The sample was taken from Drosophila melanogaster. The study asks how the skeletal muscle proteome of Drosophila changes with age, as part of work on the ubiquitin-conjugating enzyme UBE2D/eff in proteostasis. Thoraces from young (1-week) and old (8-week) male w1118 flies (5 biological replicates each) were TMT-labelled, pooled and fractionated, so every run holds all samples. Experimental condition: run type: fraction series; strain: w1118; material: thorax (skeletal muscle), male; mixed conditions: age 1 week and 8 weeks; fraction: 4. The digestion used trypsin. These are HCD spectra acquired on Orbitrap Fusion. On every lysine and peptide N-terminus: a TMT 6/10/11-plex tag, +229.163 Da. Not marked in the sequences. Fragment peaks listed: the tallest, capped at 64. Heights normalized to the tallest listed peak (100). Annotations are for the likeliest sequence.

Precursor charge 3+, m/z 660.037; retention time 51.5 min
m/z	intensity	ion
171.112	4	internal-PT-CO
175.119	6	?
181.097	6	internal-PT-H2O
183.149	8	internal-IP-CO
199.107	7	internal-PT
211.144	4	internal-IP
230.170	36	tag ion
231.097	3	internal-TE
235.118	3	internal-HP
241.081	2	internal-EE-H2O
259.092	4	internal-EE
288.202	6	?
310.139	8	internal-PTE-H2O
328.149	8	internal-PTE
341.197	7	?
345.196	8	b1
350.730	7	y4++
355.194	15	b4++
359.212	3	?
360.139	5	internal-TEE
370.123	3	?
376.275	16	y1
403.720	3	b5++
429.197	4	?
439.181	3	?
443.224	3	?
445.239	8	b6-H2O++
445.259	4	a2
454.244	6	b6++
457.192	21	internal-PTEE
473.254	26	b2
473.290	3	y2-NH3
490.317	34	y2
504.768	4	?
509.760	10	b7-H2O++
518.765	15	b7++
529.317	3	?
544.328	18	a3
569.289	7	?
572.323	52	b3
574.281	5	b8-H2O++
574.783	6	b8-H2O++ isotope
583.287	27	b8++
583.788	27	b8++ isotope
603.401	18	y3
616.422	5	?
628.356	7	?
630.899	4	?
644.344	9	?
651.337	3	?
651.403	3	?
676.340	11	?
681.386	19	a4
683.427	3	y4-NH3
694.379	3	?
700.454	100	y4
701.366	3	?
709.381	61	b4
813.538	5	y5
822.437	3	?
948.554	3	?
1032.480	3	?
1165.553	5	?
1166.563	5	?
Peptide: DQVHPTEEIPLNK, very high, 99%
PTMs: only the fixed ones; Elemental formula: C82[13C]8H146N20[15N]2O27; Calculated monoisotopic mass: 1977.0937 Da; Observed mass: 1977.089 Da; Residues whose order the peaks leave open: none